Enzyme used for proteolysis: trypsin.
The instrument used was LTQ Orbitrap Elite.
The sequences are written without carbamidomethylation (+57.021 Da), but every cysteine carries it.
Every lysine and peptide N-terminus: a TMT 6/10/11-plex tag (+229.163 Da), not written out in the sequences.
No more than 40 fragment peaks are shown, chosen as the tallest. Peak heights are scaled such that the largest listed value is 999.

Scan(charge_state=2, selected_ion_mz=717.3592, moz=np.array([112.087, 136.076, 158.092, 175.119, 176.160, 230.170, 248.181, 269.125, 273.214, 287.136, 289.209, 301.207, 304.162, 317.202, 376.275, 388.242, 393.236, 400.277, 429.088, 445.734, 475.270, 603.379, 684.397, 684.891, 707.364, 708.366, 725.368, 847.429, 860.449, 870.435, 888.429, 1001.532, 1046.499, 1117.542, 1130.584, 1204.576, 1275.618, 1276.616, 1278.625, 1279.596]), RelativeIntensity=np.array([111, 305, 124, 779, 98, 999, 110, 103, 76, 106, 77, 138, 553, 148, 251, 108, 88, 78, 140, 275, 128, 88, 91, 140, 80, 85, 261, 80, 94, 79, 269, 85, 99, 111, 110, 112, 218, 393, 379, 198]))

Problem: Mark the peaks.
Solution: 175.119 y1+, 304.162 y2+, 317.202 b1+, 388.242 b2+, 475.270 b3+, 725.368 b5+, 888.429 b6+, 158.092 y1-NH3+, 287.136 y2-NH3+, 707.364 b5-H2O+, 289.209 a1+, 112.087 imm R-NH3, 136.076 imm Y, 230.170 cleaved tag

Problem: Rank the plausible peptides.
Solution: SASYSYLEER (confidence 99%)